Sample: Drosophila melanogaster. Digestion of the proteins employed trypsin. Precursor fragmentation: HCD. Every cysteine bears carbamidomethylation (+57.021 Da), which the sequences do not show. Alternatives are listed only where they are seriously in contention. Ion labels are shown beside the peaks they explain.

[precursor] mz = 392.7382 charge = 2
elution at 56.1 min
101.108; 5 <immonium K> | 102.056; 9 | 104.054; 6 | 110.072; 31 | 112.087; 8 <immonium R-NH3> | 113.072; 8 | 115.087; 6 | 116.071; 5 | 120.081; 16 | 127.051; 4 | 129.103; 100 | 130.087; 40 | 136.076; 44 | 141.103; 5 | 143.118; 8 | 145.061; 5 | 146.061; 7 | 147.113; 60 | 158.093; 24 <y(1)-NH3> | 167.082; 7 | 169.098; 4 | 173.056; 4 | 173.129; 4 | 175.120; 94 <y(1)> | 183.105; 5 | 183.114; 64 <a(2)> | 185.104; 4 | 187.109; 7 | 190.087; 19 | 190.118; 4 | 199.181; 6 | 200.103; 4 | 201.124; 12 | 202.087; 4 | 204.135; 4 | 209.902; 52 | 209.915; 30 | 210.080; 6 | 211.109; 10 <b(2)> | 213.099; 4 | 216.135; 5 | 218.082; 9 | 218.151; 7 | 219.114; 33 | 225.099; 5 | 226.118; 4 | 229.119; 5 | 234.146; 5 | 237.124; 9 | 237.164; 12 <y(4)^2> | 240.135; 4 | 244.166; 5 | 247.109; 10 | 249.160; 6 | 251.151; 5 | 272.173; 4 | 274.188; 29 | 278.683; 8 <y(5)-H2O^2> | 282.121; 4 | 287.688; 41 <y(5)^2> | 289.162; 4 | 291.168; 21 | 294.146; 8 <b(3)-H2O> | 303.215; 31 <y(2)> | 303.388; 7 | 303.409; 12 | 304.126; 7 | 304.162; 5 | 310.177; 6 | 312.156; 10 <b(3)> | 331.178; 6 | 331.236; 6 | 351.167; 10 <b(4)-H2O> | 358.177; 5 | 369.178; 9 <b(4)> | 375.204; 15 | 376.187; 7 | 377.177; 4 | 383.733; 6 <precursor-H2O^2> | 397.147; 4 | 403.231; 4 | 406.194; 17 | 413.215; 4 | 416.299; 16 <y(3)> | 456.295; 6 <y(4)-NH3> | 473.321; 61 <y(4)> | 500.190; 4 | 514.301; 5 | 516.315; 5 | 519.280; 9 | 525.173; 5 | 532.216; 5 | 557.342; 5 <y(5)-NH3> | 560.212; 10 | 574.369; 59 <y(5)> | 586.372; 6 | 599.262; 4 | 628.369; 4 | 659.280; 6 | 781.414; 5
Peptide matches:
  (pyro)-QVTGLKR (98%)
Mods: cyclisation to pyroglutamate on the N-terminus
Formula: C34H61N11O10
Calculated monoisotopic mass: 783.4603 Da
Mass error: +2.0 ppm
Explained intensity: 36%
Backbone bonds with an ion: 5 of 6
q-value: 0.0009
Neutral mass: 783.462 Da